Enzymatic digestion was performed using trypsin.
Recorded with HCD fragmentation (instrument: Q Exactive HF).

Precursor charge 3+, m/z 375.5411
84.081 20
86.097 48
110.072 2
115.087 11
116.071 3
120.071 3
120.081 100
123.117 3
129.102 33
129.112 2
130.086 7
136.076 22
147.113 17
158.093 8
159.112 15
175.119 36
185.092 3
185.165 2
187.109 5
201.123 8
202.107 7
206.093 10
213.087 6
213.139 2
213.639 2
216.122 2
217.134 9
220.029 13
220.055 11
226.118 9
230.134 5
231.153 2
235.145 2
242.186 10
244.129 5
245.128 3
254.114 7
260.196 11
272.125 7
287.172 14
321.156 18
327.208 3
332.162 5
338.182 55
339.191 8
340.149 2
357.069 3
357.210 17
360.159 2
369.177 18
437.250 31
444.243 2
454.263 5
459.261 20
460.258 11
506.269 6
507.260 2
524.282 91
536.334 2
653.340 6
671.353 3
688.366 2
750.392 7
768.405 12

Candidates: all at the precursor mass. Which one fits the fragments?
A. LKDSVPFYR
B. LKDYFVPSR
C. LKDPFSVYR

It is C, LKDPFSVYR.

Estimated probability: 99%
Marked peaks:
imm(F) 120.081
y4 524.282
y2 338.182
imm(L/I) 86.097
y1 175.119
y3 437.250
imm(Y) 136.076
imm(K-NH3) 84.081
y2-NH3 321.156
b3 357.210
internal SV-CO 159.112
y6 768.405
b2 242.186
internal PF-CO 217.134
y1-NH3 158.093
y6-H2O 750.392
y8++ 506.269
y5-H2O 653.340
internal DP 213.087
internal KD 244.129
internal SV 187.109
b4 454.263
internal PFS 332.162
internal DP-CO 185.092
y5 671.353
internal PF 245.128
imm(R) 129.112
b6 688.366
y4-NH3 507.260